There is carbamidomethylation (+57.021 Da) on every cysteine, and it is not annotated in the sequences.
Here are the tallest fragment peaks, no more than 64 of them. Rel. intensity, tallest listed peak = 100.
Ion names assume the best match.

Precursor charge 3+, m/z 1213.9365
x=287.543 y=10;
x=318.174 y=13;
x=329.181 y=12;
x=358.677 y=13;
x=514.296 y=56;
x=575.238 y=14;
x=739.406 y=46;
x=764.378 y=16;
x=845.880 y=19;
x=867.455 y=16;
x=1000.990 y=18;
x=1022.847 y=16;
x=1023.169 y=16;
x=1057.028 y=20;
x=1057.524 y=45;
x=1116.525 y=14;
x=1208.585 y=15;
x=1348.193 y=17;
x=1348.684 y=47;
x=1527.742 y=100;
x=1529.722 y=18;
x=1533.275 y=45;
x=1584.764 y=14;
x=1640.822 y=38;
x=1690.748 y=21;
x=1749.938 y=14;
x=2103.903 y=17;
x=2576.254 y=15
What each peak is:
318.174,y3 +GNK
514.296,y5 +PV
739.406,y7 +PQ
867.455,y8 +Q
1527.742,y14
764.378,y14(2+)
1640.822,y15 +L
1348.193,y25(2+)
1533.275,y28(2+) +PLC
575.238,b5
1690.748,b15
845.880,b15(2+)
1057.028,b19(2+)
329.181,int LNT
1057.524,b19(2+) 13C
1348.684,y25(2+) 13C
Best hit: DMLNTPLCPSHSSLHPVLLPSDVFDQPQPVGNK (high)
Calculated mass: 3638.7861 Da
Precursor error: +0.4 ppm
Cleavages seen: 9 of 32
Source protein: RNA-binding region-containing protein 3 (RNPC3, Q96LT9)
Taxon: Homo sapiens

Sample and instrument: This one is from Homo sapiens. Recorded for this sample: strain: K562; treatment: none (nuclear proteome); extract: nuclear extract, FASP digest; method: label-free, SAX fractionation; fraction: SAX pH 4. Proteins were cut into peptides with trypsin. Tandem mass spectra were obtained by HCD.